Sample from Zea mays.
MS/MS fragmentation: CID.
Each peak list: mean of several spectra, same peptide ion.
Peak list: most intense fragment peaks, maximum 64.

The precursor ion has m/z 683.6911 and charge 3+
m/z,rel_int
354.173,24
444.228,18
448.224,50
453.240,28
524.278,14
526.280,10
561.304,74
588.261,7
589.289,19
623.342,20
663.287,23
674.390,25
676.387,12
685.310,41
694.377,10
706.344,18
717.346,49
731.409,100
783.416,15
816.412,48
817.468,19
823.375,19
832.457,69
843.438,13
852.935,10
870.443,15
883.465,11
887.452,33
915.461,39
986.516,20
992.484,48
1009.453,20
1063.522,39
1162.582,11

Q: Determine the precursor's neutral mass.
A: Result 2048.051 Da; calc: (m/z − 1.00728) × 3.

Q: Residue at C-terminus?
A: R, that is, arginine.

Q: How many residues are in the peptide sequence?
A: 18 amino acid residues.

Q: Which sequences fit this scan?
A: ISYPQQVAVAC(+57.02)TGLIWSR
Probability correct: 0.99
Next best: none found

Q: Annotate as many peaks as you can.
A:
internal PQQ 354.17
y3 448.22
internal PQQV 453.24
internal PQQVA 524.28
y4 561.30
b5 589.29
internal PQQVAV 623.34
y5 674.39
b6 717.35
y6 731.41
b7 816.41
y7 832.46
y15²⁺ 843.44
b8 887.45
b9 986.52
y8 992.48
y9 1063.52
y10 1162.58

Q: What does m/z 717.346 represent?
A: For m/z 717.346, the assignment is b6: the first 6 residues (ISYPQQ), charge 1+.

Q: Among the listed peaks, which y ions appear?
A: y3, y4, y5, y6, y7, y8, y9, y10 and y15.

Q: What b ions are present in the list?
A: b5, b6, b7, b8 and b9.